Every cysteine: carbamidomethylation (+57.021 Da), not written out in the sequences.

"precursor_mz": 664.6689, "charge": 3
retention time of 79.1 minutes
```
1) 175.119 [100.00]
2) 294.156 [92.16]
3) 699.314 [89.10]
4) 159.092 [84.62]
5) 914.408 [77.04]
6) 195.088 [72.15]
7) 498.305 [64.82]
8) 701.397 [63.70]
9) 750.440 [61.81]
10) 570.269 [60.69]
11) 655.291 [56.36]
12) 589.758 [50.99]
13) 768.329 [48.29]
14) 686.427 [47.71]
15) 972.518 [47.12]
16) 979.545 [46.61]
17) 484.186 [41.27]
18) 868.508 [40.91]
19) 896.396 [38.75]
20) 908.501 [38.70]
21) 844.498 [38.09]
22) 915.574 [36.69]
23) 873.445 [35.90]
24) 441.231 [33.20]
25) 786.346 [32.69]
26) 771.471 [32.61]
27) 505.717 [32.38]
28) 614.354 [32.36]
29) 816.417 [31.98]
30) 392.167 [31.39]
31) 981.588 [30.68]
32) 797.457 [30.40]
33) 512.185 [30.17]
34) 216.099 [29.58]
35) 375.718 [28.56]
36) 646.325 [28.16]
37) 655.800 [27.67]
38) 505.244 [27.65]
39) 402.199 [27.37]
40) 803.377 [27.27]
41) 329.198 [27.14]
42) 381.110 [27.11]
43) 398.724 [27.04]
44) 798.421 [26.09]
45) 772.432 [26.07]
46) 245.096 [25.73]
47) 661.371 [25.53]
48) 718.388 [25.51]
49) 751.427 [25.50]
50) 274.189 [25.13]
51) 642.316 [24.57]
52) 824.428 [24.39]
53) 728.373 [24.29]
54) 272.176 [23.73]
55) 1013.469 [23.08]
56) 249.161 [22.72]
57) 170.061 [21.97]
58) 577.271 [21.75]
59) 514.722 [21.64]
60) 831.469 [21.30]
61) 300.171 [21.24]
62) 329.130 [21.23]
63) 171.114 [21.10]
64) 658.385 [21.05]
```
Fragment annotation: 750.44: y6, 375.72: y6++, 908.50: y8, 979.55: y9, 195.09: b2, 294.16: b3, 441.23: b4, 570.27: b5, 699.31: b6, 786.35: b7, 914.41: b8, 1013.47: b9, 686.43: y6-CH4SO, 844.50: y8-CH4SO, 768.33: b7-H2O, 896.40: b8-H2O, 392.17: int PM(+15.99)F
Putative peptide: GHVFEESQVAGTPM(+15.99)FIVK, probability 99%
Theoretical neutral mass: 1990.9822 Da; Precursor error: +1.3 ppm; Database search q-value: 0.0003; Measured neutral mass: 1990.985 Da

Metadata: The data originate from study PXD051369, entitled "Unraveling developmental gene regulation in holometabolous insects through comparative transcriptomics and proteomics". Sampled organism(s): Bombyx mori. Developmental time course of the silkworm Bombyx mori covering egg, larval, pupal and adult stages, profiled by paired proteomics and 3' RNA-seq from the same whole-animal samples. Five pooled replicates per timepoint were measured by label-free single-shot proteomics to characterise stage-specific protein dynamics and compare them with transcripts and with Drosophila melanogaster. Recorded for this sample: material: whole animal; time: pupa, day 3 post-pupation; stage: pupa. Protease used: trypsin. The mass spectrometer used was Orbitrap Exploris 480, with HCD as the fragmentation method.